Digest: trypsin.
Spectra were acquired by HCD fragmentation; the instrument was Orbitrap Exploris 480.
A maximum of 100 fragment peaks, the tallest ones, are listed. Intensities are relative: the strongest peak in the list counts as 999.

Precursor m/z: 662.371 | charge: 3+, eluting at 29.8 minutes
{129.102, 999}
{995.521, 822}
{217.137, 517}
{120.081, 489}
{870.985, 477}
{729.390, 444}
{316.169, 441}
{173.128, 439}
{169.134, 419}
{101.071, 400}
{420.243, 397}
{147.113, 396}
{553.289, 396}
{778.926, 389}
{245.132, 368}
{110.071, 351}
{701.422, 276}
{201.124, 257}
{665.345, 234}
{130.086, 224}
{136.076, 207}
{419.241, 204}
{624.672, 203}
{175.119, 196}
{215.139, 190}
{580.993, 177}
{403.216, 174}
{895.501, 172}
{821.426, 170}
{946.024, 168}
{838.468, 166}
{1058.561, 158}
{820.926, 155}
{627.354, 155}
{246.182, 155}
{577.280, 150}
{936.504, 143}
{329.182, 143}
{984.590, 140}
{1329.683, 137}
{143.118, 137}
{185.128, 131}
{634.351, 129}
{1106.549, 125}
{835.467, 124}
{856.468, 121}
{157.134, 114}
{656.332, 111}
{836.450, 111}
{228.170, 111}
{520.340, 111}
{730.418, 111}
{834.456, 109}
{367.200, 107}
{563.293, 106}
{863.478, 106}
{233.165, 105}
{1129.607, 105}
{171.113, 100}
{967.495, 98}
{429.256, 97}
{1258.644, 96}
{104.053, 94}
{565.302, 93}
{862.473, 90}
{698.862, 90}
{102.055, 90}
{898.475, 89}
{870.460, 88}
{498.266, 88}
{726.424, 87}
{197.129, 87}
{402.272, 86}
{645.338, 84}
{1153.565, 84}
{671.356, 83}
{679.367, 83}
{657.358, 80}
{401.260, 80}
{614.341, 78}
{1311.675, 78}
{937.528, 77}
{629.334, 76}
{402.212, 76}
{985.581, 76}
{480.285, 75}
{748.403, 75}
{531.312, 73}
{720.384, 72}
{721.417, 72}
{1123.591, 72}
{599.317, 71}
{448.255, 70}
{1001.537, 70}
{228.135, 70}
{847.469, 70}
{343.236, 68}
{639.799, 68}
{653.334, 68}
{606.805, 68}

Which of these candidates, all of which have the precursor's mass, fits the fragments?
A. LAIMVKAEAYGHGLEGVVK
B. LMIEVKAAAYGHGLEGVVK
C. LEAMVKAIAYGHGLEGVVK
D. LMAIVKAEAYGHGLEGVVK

The peptide is LMAIVKAEAYGHGLEGVVK (D). Matching the b and y ions to the spectrum gives 23 for A, 18 for B, 19 for C and 25 for D.

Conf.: 99%
Assigned peaks:
129.102 → y1-H2O
217.137 → a2
870.985 → y17(2+)
729.390 → y14(2+)
316.169 → b3
173.128 → y3(2+)
420.243 → b8-NH3(2+)
147.113 → y1
778.926 → y15(2+)
245.132 → b2
110.071 → immonium H
701.422 → y7
665.345 → y13(2+)
130.086 → y1-NH3
136.076 → immonium Y
624.672 → y18(3+)
580.993 → y17(3+)
895.501 → y9
821.426 → b16(2+) isotope
1058.561 → y10
820.926 → b16(2+)
246.182 → y2
936.504 → y18(2+)
1329.683 → y13
143.118 → internal GL-CO
185.128 → internal AI
835.467 → y16(2+)
157.134 → internal AI-CO
656.332 → y13-H2O(2+)
228.170 → y2-H2O
1129.607 → y11
171.113 → internal GL
429.256 → b4
1258.644 → y12
104.053 → immonium M
565.302 → y11(2+)
862.473 → y17-NH3(2+)
102.055 → immonium E
870.460 → b17(2+)
402.272 → y4
671.356 → b13(2+)
401.260 → a4
1311.675 → y13-H2O
531.312 → y5
720.384 → y14-H2O(2+)
448.255 → y9(2+)
Likely also present: TVQPGDVFIGYK [z=2] - b2 201.124, b3 329.182, y3 367.200, y4 480.285, y5 627.354, y9 995.521